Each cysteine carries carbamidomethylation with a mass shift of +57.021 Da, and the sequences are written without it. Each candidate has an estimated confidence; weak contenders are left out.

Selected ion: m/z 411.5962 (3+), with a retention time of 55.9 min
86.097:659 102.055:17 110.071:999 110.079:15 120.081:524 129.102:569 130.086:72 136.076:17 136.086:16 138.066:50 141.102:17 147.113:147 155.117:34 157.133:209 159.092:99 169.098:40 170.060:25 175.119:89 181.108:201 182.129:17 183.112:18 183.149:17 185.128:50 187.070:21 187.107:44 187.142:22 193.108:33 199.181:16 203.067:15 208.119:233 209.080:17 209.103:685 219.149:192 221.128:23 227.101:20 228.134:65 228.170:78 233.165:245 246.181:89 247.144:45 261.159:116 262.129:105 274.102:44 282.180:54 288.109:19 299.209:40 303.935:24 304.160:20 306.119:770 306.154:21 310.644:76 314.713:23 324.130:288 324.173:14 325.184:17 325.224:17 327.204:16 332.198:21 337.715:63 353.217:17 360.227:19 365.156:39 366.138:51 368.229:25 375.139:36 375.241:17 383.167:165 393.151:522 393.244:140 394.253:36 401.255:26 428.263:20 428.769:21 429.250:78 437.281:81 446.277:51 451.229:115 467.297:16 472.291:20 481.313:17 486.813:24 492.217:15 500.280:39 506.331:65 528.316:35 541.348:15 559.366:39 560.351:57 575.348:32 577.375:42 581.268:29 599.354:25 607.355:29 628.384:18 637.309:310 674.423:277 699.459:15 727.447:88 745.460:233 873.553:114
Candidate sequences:
- LFVKAPAIFVK [almost certain, 99%]
Molecular formula: C63H101N13O12
Monoisotopic mass: 1231.7693 Da
Intensity explained: 39%
Cleavages seen: 10 of 10
Protein: Titin (Ttn, A2ASS6)
Protein's organism: Mus musculus
Precursor neutral mass: 1231.767 Da
Order not shown by the fragments: none
Assigned peaks: 86.097 imm(L/I), 129.102 y1-H2O, 120.081 imm(F), 674.423 y6, 233.165 a2, 745.460 y7, 147.113 y1, 393.244 y3, 261.159 b2, 873.553 y8, 246.181 y2, 727.447 b7, 437.281 y8++, 429.250 internal-PAIF, 228.170 y2-H2O, 130.086 y1-NH3, 506.331 y4, 337.715 y6++, 560.351 y10++, 282.180 internal-PAI, 446.277 internal-FVKA, 577.375 y5, 299.209 internal-VKA, 559.366 b5, 528.316 internal-PAIFV, 368.229 internal-KAPA, 486.813 y9++, 332.198 internal-AIF, 428.769 y8-NH3++, 360.227 b3, 353.217 internal-APAI, 375.241 y3-H2O, 699.459 a7, 541.348 b5-H2O

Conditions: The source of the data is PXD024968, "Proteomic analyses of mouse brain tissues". The sample under study is from Mus musculus. The study examines brain proteome changes in a creatine transporter (Slc6a8) knockout mouse model of creatine transporter deficiency and the effect of intranasal dodecyl creatine ester treatment. Label-free proteomics was done on cortex, hippocampus, cerebellum, brain stem and muscle from wild-type, vehicle-treated knockout and treated knockout mice (8 per group). This run set holds vehicle-treated knockout and wild-type mice. Cleavage enzyme: trypsin. The mass spectrometer used was Q Exactive HF, with HCD as the fragmentation method.